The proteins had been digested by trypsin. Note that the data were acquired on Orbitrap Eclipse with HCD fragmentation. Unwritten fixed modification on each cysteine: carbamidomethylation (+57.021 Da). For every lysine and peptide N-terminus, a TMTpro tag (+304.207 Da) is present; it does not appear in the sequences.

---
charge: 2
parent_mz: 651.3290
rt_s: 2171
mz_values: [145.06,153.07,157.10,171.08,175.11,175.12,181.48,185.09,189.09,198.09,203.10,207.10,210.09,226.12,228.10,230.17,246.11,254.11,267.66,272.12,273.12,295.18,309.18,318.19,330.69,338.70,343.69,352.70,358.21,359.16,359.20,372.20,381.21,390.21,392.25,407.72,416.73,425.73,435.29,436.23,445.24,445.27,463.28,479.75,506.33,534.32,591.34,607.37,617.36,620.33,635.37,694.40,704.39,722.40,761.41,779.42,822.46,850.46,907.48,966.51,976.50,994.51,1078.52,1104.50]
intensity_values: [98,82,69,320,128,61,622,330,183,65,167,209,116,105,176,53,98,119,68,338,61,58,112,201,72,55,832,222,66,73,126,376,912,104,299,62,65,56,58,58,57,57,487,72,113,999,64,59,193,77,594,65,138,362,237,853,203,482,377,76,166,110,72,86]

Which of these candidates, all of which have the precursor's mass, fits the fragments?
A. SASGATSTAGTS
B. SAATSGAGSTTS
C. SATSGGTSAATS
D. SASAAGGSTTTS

Which one? B, SAATSGAGSTTS. b and y ions with a match: 4 for A, 10 for B, 3 for C and 4 for D.

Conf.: 99%
Ion assignments:
145.06	internal-SG
175.11	internal-TT-CO
185.09	internal-TT-H2O
189.09	y2-H2O
203.10	internal-TT
207.10	y2
228.10	internal-TSG-H2O
246.11	internal-TSG
273.12	internal-SGAG
392.25	b1
435.29	a2
445.27	b2-H2O
463.28	b2
506.33	a3
534.32	b3
607.37	a4
617.36	b4-H2O
635.37	b4
694.40	a5
704.39	b5-H2O
722.40	b5
761.41	b6-H2O
779.42	b6
822.46	a7
850.46	b7
907.48	b8
966.51	a9
976.50	b9-H2O
994.51	b9